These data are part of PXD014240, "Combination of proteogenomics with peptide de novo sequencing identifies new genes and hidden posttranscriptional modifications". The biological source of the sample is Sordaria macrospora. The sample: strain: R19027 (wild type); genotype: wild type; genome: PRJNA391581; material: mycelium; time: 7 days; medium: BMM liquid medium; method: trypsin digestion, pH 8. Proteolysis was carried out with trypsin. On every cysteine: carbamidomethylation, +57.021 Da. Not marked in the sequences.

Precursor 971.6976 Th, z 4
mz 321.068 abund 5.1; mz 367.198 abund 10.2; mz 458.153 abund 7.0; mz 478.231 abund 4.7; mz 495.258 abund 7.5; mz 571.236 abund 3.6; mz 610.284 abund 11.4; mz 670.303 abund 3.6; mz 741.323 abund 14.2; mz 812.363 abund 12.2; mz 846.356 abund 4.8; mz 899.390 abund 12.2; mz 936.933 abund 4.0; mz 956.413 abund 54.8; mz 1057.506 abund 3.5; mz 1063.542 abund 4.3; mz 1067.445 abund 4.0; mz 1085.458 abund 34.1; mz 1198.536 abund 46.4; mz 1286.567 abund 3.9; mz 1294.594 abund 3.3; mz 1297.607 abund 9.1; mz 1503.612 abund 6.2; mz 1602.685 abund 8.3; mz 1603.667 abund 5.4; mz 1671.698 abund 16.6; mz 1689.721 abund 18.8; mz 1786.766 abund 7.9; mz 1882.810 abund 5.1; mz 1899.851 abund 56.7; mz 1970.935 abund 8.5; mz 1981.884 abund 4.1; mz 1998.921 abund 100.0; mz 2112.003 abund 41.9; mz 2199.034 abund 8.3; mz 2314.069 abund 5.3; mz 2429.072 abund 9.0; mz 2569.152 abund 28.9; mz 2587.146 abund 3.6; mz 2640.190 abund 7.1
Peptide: CCKPGGWIEHYDVSPLVLSDDGTVLEGSAMDQYGK
Confidence: 99%
PTMs: only the fixed ones; Explained intensity: 92%; Backbone bonds with an ion: 21 of 34; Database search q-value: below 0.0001; Protein's organism: Sordaria macrospora; Measured neutral mass: 3882.761 Da
Peak assignments:
- y3, 367.198
- y4, 495.258
- y5, 610.284
- y6, 741.323
- y7, 812.363
- y8, 899.390
- y9, 956.413
- y10, 1085.458
- y11, 1198.536
- y12, 1297.607
- b2, 321.068
- b12, 1503.612
- b13, 1602.685
- b14, 1689.721
- b15, 1786.766
- b16, 1899.851
- b17, 1998.921
- b18, 2112.003
- b19, 2199.034
- b20, 2314.069
- b21, 2429.072
- b23, 2587.146
- y4-NH3, 478.231
- y10-H2O, 1067.445
- b14-H2O, 1671.698
- b16-NH3, 1882.810
- b17-NH3, 1981.884
- b23-H2O, 2569.152
- a17, 1970.935